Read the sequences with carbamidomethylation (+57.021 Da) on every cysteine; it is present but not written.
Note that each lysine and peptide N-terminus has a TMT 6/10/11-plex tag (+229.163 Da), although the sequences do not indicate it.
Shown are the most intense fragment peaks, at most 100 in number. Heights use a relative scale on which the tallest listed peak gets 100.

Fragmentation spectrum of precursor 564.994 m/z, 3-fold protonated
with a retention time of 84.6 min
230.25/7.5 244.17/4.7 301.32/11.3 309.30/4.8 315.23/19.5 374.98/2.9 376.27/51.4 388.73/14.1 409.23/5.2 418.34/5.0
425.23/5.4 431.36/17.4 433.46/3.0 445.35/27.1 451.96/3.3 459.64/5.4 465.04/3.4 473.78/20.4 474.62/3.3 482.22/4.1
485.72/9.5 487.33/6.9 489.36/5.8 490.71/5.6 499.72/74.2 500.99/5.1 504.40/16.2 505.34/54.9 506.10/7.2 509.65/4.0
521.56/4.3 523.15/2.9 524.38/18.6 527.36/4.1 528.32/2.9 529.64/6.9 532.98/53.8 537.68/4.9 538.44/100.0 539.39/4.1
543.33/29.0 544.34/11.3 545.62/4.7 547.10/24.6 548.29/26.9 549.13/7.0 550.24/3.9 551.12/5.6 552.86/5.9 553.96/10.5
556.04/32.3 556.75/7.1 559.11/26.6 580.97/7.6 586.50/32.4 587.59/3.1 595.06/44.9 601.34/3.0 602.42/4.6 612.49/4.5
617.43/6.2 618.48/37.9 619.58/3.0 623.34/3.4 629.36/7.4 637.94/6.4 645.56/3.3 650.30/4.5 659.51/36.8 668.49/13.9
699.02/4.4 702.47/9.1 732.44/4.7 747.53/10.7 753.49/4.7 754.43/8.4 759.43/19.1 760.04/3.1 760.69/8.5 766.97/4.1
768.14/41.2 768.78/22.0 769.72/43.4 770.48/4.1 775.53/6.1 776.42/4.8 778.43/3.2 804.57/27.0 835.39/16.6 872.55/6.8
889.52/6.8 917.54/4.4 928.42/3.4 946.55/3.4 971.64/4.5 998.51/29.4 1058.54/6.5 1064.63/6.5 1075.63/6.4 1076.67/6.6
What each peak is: y1 (376.27), y2 (505.34), y3 (618.48), y4 (747.53), y5 (804.57), y6 (917.54), y7 (1064.63), y7++ (532.98), b3 (629.36), b3++ (315.23), b4++ (388.73), b5 (889.52), b5++ (445.35), b6 (946.55), b6++ (473.78), b7 (1075.63), b7++ (538.44), b8++ (595.06), b9++ (659.51), b4-NH3 (759.43), parent-H2O+++ (559.11), y3 iso1 (619.58)
Proposed sequence: RNEFLGELQ[+0.9840]K
Confidence: near certain, 99%
Lower-ranked matches: n/a
Modified residues: deamidation on Q9
Chemical formula: C70[13C]8H127N17[15N]2O22
Matched intensity: 43%
Cleavages seen: 7 of 9
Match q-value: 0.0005
Residues the ladder does not order: R1-E3

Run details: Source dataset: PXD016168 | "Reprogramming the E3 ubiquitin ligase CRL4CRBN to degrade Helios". Taxon: Homo sapiens. Sample conditions: run type: fraction series; strain: Jurkat; material: cells; health: T-cell acute lymphoblastic leukemia cell line; time: 4 hours; tmt channels: vehicle (DMSO) x3, ALV1 1 µM, ALV2 1 µM; fraction: 15. Digestion: trypsin. Which instrument and fragmentation? Orbitrap Fusion Lumos and CID. Expect fragment mass errors of up to 0.5 m/z.